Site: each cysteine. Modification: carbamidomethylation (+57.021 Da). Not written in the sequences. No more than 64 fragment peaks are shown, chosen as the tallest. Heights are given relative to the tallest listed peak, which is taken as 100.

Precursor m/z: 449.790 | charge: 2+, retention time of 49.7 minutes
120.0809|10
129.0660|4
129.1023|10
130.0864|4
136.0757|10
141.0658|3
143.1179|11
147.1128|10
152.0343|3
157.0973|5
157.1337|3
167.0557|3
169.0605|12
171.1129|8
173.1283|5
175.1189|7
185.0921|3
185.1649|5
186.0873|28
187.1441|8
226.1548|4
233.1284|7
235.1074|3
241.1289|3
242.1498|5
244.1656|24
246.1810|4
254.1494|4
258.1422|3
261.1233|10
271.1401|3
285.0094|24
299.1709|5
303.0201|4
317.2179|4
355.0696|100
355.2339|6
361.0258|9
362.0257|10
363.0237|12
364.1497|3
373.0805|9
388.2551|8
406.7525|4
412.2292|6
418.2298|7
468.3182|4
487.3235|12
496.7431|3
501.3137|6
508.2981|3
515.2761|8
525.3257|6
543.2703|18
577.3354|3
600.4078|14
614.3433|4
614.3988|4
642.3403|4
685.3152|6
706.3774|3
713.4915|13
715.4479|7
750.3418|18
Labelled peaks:
y1-H2O	129.1023
y1-NH3	130.0864
y1	147.1128
b2-NH3	169.0605
b2	186.0873
internal VAA	242.1498
y5++	244.1656
y2	246.1810
b3	299.1709
y3	317.2179
internal QLL	355.2339
y4	388.2551
y5	487.3235
y6	600.4078
y7	713.4915
Likeliest peptide: GQLLVAAVK [very strong]
PTMs: none; Theoretical neutral mass: 897.5648 Da; Backbone bonds with an ion: 7 of 8; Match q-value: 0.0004; From protein: 60 kDa chaperonin (A0A0F7SNM6); Protein's organism: Phaffia rhodozyma

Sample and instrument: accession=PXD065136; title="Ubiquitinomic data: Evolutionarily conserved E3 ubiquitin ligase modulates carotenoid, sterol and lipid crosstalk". The specimen is from Phaffia rhodozyma. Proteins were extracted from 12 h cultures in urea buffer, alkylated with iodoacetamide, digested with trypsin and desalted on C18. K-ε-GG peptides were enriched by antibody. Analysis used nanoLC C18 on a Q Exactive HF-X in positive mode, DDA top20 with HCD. Conditions of this sample: strain: CBS 6938; genotype: wild type; material: cells; time: 12 h culture; extract: K-ε-GG ubiquitin remnant peptide enrichment. Proteins were proteolysed with trypsin. Fragmentation by HCD; spectra measured on Q Exactive HF-X.